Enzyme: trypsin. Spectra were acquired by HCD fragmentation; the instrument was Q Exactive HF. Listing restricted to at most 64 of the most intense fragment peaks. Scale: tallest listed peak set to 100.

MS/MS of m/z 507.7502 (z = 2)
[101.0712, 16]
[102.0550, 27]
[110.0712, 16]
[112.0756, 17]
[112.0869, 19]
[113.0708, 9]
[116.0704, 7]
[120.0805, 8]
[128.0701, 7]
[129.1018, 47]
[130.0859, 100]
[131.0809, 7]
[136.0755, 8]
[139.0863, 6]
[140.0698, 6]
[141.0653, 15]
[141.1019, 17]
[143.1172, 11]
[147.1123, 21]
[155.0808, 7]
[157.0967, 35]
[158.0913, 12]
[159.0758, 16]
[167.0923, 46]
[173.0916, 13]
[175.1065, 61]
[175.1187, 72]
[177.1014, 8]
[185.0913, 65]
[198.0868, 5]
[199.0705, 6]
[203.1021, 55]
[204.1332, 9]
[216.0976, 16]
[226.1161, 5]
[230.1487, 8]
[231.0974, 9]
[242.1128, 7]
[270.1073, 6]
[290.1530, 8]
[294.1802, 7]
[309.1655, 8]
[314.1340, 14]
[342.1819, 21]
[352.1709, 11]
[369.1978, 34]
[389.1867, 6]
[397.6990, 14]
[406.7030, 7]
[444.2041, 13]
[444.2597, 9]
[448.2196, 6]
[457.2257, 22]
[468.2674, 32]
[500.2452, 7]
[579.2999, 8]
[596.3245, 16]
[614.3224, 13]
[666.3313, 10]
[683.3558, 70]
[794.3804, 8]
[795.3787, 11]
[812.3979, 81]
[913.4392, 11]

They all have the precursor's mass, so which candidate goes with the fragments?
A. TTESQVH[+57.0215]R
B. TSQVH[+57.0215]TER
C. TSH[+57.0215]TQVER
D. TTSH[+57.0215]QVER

TTESQVH[+57.0215]R, listed as A. The b and y ion matches total 11 for A, 3 for B, 3 for C and 6 for D.

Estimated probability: 0.90
Identified fragments: [(101.0712, "Q immonium"), (102.0550, "E immonium"), (110.0712, "H immonium"), (112.0869, "R-NH3 immonium"), (158.0913, "y1-NH3"), (175.1065, "a2"), (175.1187, "y1"), (185.0913, "b2-H2O"), (198.0868, "int SQ-H2O"), (203.1021, "b2"), (216.0976, "int SQ"), (231.0974, "int TE"), (290.1530, "y4-NH3++"), (314.1340, "b3-H2O"), (342.1819, "y5++"), (352.1709, "y2-NH3"), (369.1978, "y2"), (397.6990, "y6-H2O++"), (406.7030, "y6++"), (444.2041, "int ESQV"), (448.2196, "y7-H2O++"), (457.2257, "y7++"), (468.2674, "y3"), (579.2999, "y4-NH3"), (596.3245, "y4"), (666.3313, "y5-NH3"), (683.3558, "y5"), (794.3804, "y6-H2O"), (795.3787, "y6-NH3"), (812.3979, "y6"), (913.4392, "y7")]